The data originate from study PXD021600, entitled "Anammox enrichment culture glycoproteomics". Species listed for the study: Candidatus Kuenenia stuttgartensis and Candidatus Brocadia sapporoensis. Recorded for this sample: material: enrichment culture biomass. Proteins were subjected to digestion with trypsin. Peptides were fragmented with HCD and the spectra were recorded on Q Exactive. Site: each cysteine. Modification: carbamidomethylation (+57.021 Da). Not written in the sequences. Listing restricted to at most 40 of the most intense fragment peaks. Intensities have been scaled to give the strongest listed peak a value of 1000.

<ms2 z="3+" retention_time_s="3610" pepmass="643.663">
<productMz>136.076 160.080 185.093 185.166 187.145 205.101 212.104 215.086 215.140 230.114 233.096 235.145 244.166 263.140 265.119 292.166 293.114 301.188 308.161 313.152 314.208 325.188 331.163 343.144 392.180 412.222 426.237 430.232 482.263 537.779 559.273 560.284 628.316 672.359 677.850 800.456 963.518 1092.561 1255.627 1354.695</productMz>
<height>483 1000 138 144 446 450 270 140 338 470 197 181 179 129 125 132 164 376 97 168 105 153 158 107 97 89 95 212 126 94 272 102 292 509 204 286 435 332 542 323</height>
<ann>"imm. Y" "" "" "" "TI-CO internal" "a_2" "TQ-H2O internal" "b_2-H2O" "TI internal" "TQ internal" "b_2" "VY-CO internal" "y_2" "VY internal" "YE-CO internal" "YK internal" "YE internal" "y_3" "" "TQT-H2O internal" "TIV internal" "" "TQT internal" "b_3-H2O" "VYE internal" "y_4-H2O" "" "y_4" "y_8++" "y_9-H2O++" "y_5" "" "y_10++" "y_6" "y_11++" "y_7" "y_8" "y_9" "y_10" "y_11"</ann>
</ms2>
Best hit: MTQTIVYEYKIEEGPK (prob. 99%)
Modifications: none
Elemental formula: C87H137N19O28S
Theoretical neutral mass: 1927.9601 Da
Bond coverage: 11 of 15
From protein: Nitrite oxidoreductase subunit B (narH, Q1PZD5)
Observed mass: 1927.967 Da